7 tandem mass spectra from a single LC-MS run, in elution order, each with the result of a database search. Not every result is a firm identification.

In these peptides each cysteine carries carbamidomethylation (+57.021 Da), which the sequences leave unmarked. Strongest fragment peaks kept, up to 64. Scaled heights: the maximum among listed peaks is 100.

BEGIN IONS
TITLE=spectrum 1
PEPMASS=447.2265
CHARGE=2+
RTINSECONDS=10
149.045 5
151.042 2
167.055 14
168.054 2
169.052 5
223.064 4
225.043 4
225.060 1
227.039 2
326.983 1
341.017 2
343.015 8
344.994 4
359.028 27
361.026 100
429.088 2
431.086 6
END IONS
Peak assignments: nothing assigned
Hits: {"KPYQSDR": "doubtful, 30%"}
Neutral mass: 892.438 Da

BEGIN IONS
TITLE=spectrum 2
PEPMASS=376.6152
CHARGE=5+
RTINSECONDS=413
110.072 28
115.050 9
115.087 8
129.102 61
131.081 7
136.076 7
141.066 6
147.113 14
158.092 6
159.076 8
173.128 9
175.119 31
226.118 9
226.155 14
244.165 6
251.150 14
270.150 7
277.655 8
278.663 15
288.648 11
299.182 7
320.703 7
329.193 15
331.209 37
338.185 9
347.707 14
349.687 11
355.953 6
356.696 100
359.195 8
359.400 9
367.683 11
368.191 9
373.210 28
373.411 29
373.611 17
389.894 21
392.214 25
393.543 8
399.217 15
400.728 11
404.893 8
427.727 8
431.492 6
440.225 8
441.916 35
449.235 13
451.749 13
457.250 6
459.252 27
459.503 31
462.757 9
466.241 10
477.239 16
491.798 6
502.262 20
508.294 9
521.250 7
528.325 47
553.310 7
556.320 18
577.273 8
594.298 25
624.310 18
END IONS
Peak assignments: nothing assigned
Hits: no peptide assigned
Neutral mass: 1878.040 Da

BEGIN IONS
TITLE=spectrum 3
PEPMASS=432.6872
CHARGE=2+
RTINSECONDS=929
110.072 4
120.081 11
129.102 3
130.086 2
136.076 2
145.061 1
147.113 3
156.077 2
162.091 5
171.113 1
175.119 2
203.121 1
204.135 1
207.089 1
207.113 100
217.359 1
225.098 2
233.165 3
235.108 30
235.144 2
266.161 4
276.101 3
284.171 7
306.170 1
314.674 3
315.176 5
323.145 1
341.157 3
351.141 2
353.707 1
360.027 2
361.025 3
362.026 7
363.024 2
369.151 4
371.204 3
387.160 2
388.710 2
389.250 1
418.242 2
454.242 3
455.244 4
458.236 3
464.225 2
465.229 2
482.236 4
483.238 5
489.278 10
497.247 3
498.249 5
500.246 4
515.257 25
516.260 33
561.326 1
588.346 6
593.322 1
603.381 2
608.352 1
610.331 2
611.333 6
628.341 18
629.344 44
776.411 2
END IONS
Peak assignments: nothing assigned
Hits: not identified
Neutral mass: 863.360 Da

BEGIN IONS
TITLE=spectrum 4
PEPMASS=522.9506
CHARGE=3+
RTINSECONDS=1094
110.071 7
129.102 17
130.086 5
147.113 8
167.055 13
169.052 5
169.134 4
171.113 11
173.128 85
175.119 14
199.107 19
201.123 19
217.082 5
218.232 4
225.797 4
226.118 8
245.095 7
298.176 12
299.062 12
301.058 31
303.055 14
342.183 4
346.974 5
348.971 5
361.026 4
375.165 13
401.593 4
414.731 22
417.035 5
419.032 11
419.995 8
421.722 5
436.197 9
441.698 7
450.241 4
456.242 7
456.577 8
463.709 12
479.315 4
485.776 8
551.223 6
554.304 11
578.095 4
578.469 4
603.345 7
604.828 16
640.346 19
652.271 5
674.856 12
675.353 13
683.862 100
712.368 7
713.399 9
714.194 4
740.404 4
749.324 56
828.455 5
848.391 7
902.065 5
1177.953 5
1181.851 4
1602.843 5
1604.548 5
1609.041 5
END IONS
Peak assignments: y(13)++ = 683.862 | a(2) = 173.128 | y(12)++ = 640.346 | b(2) = 201.123 | y(11)++ = 604.828 | y(1) = 175.119 | y(13)-NH3++ = 675.353 | y(13)-H2O++ = 674.856 | y(10)++ = 554.304 | y(7) = 713.399 | y(9)++ = 485.776 | y(13)+++ isotope = 456.577 | Imm-H = 110.071 | y(13)+++ = 456.242 | y(14)++ = 740.404
Hits: {"SLSATHTRPAPSVSR": "confident, 99%"}
Neutral mass: 1565.830 Da

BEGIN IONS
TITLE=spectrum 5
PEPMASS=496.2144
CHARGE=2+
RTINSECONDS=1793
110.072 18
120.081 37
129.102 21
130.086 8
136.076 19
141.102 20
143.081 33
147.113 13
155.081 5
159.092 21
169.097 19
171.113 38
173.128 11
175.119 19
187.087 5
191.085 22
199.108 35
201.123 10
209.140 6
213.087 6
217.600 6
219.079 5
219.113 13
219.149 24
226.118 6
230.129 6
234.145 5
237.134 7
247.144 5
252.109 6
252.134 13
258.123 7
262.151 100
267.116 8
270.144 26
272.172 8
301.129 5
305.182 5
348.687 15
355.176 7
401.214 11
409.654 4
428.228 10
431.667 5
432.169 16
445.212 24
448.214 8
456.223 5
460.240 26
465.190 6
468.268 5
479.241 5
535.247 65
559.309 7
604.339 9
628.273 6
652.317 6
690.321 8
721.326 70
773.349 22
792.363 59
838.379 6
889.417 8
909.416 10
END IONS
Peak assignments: nothing assigned
Hits: unidentified
Neutral mass: 990.414 Da
Some peaks fit a peptide that may have been co-isolated: TPAWSADSR, charge 2, m/z 495.74; its peaks: y(1) = 175.119 | b(2) = 199.108 | y(2) = 262.151 | b(3) = 270.144 | y(4) = 448.214 | b(4) = 456.223 | y(5) = 535.247 | y(6) = 721.326 | y(7) = 792.363 | y(8) = 889.417

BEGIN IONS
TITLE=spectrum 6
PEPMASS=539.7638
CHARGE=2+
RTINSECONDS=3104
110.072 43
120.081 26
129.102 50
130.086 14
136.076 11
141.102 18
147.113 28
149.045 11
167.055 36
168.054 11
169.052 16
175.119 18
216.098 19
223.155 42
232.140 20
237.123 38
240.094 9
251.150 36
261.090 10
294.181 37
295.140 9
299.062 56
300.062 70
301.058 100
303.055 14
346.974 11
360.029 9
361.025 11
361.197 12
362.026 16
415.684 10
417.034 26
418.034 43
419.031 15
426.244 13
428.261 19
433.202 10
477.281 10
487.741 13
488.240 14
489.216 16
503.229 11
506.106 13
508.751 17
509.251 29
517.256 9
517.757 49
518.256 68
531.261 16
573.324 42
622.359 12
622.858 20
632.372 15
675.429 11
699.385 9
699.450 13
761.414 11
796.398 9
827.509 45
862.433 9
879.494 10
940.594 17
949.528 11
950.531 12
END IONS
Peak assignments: y(2) = 232.140 | y(1) = 175.119 | p-NH3++ = 531.261 | y(6) = 632.372 | y(7) = 761.414
Hits: {"GEMESSLLGR": "leaning, 65%"}
Neutral mass: 1077.513 Da

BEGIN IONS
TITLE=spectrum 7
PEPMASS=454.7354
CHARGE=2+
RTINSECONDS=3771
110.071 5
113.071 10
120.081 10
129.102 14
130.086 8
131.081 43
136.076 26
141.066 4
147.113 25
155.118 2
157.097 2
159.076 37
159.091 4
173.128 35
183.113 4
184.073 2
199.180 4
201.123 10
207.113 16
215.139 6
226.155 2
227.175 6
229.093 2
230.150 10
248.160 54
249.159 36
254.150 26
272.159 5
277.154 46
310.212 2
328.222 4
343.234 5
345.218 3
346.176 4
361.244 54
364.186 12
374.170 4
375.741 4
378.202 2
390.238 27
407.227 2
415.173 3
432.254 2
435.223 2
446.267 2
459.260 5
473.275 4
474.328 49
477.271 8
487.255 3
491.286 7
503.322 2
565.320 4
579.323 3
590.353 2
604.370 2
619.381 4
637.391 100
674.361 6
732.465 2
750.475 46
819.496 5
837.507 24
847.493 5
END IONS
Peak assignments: nothing assigned
Hits: unidentified
Neutral mass: 907.456 Da
Some peaks fit a peptide that may have been co-isolated: ASLYILTK, charge 2, m/z 454.78; its peaks: y(1) = 147.113 | b(2) = 159.076 | y(2) = 248.160 | b(3) = 272.159 | y(3) = 361.244 | b(4) = 435.223 | y(4) = 474.328 | y(5) = 637.391 | y(6) = 750.475 | y(7) = 837.507

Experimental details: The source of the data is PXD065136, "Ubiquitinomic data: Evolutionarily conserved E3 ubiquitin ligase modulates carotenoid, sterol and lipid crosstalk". The sample originates from Phaffia rhodozyma. Conditions of this sample: strain: CBS 6938; material: cells; time: 12 h culture; extract: K-ε-GG ubiquitin remnant peptide enrichment. The digesting enzyme was trypsin. Which instrument and fragmentation? Q Exactive HF-X and HCD.